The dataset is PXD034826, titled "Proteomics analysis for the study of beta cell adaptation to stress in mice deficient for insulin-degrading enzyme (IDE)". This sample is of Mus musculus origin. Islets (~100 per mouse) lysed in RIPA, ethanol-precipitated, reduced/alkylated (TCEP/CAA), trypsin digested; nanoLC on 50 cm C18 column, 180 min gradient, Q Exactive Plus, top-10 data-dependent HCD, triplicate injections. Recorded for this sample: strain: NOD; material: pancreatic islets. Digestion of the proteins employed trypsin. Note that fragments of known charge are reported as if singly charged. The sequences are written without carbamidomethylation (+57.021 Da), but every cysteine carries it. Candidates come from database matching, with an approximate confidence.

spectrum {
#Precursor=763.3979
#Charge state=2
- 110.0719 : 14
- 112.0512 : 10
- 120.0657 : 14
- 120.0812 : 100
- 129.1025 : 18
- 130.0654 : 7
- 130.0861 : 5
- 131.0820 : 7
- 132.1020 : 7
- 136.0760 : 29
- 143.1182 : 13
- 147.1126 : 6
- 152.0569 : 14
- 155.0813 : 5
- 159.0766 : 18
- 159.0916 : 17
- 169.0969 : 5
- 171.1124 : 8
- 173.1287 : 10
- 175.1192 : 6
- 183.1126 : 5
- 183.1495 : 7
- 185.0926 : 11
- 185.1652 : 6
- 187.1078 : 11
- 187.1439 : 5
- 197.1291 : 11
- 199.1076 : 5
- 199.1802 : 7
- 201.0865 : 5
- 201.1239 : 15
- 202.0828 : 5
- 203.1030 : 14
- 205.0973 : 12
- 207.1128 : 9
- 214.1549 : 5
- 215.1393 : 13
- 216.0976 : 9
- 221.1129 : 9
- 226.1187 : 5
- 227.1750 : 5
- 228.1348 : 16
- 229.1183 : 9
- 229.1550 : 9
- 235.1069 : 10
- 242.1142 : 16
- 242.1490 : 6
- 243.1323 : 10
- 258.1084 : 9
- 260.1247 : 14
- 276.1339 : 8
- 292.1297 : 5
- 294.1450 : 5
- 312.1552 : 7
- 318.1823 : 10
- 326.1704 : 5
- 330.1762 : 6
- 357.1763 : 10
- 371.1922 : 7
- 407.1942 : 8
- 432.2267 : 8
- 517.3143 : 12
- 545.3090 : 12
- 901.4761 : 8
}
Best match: LGFAGVVQEISFGTT [85%]
Monoisotopic mass: 1524.7824 Da | Mass error: -0.8 ppm | Matched intensity: 38% | Bonds covered: 6 of 14 | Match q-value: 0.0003 | Source protein: T-complex protein 1 subunit epsilon (Cct5, P80316) | Protein positions: 353-367 | Neutral mass: 1524.781 Da | Peptide ends: one end was not made by the enzyme
Explained peaks: 120.0657 is y1, 221.1129 is y2, 171.1124 is b2, 318.1823 is b3, 545.3090 is b6, 901.4761 is b9, 203.1030 is y2-H2O, 260.1247 is y3-H2O, 407.1942 is y4-H2O, 143.1182 is a2, 517.3143 is a6, 228.1348 is AGV internal, 276.1339 is GFA internal, 292.1297 is SFG internal, 357.1763 is VQE internal, 371.1922 is QEI internal, 120.0812 is imm. F